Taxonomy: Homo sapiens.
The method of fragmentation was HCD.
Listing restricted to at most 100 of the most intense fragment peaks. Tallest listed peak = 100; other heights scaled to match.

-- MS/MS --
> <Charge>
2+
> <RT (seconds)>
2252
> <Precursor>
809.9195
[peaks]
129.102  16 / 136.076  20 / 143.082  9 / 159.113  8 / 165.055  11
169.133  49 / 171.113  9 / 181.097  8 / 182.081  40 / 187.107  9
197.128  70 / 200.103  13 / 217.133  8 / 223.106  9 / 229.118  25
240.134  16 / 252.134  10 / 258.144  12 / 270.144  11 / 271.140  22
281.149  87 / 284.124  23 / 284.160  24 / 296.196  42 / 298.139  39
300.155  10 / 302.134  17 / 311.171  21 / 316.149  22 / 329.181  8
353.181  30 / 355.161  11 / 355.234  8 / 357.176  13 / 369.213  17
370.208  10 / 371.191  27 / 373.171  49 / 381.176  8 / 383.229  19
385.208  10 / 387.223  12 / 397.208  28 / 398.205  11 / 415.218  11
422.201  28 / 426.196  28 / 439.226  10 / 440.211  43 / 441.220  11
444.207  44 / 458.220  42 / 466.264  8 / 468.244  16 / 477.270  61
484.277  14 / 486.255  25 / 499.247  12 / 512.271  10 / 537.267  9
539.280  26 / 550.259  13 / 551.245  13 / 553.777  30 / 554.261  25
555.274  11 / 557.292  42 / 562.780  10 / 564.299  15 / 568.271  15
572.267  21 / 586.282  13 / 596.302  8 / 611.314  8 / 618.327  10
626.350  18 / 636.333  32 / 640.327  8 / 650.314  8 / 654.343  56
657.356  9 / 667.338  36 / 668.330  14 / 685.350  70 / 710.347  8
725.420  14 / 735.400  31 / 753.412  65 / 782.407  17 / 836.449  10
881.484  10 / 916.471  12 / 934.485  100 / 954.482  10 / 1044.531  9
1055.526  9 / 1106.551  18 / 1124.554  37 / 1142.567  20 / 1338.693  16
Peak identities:
  182.081 y1 +Y
  281.149 y2 +V
  477.270 y4 +PV
  564.299 y5 +S
  934.485 y9
  229.118 b2 +ID
  316.149 b3 +S
  415.218 b4 +V
  486.255 b5 +A
  557.292 b6 +A
  685.350 b7 +Q
  782.407 b8 +P
  954.482 b10 +TA
  1055.526 b11 +T
  1142.567 b12 +S
  1338.693 b14 +PV
  916.471 y9-H2O
  1044.531 y10-H2O
  298.139 b3-H2O
  397.208 b4-H2O
  468.244 b5-H2O
  539.280 b6-H2O
  667.338 b7-H2O
  668.330 b7-NH3
  1124.554 b12-H2O
  387.223 a4
  657.356 a7
  240.134 int. SVA-H2O
  252.134 int. PTA-H2O
  258.144 int. SVA
  270.144 int. PTA
  271.140 int. AAQ
  284.124 int. DSV-H2O
  284.160 int. SPV
  296.196 int. PVV
  302.134 int. DSV
  329.181 int. SVAA
  357.176 int. ATSP
  370.208 int. VAAQ
  371.191 int. PTAT
  373.171 int. DSVA
  383.229 int. SPVV
  385.208 int. TSPV
  398.205 int. AQPT
  555.274 int. PTATSP
  136.076 Imm-Y
Best match: IDSVAAQPTATSPVVY (confidence 0.99)
Monoisotopic mass: 1617.8250 Da
Precursor error: -0.3 ppm
Share of listed intensity explained: 53%
Measured neutral mass: 1617.824 Da